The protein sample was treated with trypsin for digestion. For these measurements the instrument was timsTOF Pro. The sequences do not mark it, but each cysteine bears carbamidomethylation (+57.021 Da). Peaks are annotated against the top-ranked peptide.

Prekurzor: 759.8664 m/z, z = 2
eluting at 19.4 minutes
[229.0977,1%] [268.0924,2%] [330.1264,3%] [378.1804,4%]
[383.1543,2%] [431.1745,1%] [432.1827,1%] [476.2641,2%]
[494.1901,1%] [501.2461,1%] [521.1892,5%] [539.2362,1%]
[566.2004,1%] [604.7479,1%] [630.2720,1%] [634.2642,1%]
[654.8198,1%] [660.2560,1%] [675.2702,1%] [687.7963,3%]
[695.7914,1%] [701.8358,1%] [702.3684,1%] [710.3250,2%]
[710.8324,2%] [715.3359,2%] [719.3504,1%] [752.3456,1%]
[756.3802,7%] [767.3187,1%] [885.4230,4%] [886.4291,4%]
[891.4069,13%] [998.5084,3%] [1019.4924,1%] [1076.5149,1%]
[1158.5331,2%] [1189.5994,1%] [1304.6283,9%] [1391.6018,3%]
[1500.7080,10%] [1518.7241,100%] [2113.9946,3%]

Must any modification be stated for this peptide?
No, nothing to report.

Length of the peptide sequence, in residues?
14 residues long.

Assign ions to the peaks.
1518.72 is precursor+, 891.41 is y8+, 1304.63 is y12+, 330.13 is b3+, 710.83 is y13++ isotope, 476.26 is y4+, 710.33 is y13++, 1076.51 is y10+, 1189.60 is y11+, 501.25 is y9-H2O++, 630.27 is b12++, 1019.49 is y9+, 719.35 is y6+

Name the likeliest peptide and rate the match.
VDDLGKGDNEESLK
Est. probability: 99%
Other possibilities: none found

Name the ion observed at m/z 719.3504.
The ion observed at m/z 719.3504 is y6+. It represents the last 6 residues (NEESLK), charge 1+.

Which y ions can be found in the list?
y4, y6, y8, y9, y10, y11, y12 and y13.